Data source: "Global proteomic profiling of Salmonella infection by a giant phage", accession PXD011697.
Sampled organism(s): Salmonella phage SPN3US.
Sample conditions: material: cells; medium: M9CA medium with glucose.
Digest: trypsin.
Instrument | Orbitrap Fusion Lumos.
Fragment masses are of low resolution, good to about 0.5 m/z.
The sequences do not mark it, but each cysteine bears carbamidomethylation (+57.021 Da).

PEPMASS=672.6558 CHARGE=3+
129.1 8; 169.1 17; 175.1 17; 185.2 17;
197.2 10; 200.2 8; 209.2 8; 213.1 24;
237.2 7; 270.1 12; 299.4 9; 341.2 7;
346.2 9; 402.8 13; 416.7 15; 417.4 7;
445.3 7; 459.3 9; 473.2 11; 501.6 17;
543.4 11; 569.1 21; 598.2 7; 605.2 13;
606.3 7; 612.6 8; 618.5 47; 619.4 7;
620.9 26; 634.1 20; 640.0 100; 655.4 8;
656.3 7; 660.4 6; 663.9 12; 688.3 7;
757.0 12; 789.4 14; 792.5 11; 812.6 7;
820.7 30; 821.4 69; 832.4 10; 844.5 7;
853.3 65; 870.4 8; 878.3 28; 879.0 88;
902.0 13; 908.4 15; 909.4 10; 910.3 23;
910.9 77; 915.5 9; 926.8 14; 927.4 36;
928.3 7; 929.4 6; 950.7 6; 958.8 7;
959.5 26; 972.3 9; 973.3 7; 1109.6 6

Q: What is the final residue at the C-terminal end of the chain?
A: Residue: arginine (R).

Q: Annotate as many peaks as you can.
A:
175.1	y1
346.2	y3
445.3	y4
605.2	y5
915.5	y7
972.3	y8
543.4	y9++
660.4	y11++
789.4	y13++
853.3	y15++
569.1	y15+++
910.3	y16++
958.8	y17++
640.0	y17+++
197.2	b2
169.1	a2
341.2	a4
606.3	y5 iso1
973.3	y8 iso1

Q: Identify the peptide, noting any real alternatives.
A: VPDGATRPHLGYM(+15.99)CVGNR (confidence 0.99)

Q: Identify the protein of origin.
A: Putative virion structural protein 10 (SPN3US_0084, G5DEH7), residues 50 to 67.

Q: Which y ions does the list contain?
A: y1, y3, y4, y5, y7, y8, y9, y11, y13, y15, y16 and y17.

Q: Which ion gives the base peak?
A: m/z 640.0 = y17+++; the last 17 residues (PDGATRPHLGYMCVGNR), charge 3+.